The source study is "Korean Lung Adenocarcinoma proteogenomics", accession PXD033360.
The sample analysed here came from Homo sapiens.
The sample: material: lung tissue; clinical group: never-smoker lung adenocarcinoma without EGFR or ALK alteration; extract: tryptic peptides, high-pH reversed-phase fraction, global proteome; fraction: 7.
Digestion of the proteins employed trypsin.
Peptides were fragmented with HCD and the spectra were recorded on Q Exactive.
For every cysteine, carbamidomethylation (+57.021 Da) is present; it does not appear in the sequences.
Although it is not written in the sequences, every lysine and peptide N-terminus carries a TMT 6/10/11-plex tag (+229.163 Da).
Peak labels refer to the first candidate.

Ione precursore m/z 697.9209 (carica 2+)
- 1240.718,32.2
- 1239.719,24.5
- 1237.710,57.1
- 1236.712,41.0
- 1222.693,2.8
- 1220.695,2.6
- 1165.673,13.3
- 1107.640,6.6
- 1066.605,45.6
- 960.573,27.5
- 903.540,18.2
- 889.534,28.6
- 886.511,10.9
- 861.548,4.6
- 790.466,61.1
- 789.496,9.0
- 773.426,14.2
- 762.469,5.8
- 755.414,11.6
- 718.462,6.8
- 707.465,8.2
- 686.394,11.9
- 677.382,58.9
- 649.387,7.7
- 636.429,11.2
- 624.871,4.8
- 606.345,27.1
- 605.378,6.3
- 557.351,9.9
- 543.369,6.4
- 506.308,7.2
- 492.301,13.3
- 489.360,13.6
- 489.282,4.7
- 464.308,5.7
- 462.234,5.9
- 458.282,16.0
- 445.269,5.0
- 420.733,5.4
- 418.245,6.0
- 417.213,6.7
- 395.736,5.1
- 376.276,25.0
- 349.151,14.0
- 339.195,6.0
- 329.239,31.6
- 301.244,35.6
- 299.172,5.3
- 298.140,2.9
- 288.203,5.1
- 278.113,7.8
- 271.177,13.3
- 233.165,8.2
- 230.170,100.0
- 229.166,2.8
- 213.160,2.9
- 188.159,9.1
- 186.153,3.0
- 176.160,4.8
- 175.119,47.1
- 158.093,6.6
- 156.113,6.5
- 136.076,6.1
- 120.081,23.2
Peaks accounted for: imm F (120.081); imm Y (136.076); y1-NH3 (158.093); y1 (175.119); int. LV (213.160); whole tag (230.170); y2-NH3 (271.177); int. YN (278.113); y2 (288.203); int. NAL (299.172); a1 (301.244); b1 (329.239); int. YNA (349.151); y3-NH3 (418.245); int. YNAL (462.234); a2 (464.308); y4-NH3 (489.282); b2 (492.301); y4 (506.308); y5 (605.378); b3 (606.345); a4 (649.387); b4 (677.382); y6 (718.462); a5 (762.469); y7 (789.496); b5 (790.466); y8-NH3 (886.511); b6 (889.534); y8 (903.540); b7 (960.573); y9 (1066.605); b8 (1107.640)
Candidates, best first:
1. VYNALVAFIR, confident
Mass error: -0.9 ppm; Bond coverage: 9 of 9; Protein match: Threonine--tRNA ligase, mitochondrial (TARS2, Q9BW92); Location: 331-340; Neutral mass: 1393.827 Da; Order not shown by the fragments: none